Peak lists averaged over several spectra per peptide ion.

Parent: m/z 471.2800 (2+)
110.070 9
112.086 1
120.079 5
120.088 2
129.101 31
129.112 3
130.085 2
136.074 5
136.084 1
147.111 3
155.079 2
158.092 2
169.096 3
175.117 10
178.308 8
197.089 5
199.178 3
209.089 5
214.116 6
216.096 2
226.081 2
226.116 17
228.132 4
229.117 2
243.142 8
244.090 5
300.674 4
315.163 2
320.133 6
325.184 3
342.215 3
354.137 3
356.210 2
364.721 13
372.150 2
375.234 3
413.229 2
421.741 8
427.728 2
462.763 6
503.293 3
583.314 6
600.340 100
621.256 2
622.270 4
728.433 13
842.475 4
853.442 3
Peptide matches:
* VNKPQSLR - confident
Molecular formula: C40H72N14O12; Explained intensity: 65%; Protein: Glutathione synthetase (gshB, P04425); Residues: 113-120; Protein's organism: Escherichia coli; Stretches of unproven order: S6-L7
Peak labels:
175.117,y(1)
375.234,y(3)
503.293,y(4)
600.340,y(5)
300.674,y(5)^2
728.433,y(6)
364.721,y(6)^2
842.475,y(7)
421.741,y(7)^2
214.116,b(2)
158.092,y(1)-NH3
243.142,y(4)-H2O^2
583.314,y(5)-NH3
356.210,y(6)-NH3^2
413.229,y(7)-NH3^2
197.089,b(2)-NH3
325.184,b(3)-NH3
462.763,parent-NH3^2
216.096,internal QS
226.116,internal PQ
112.086,R-NH3 immonium
129.112,R immonium

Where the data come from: The analysed material came from Escherichia coli. Precursors were fragmented using HCD.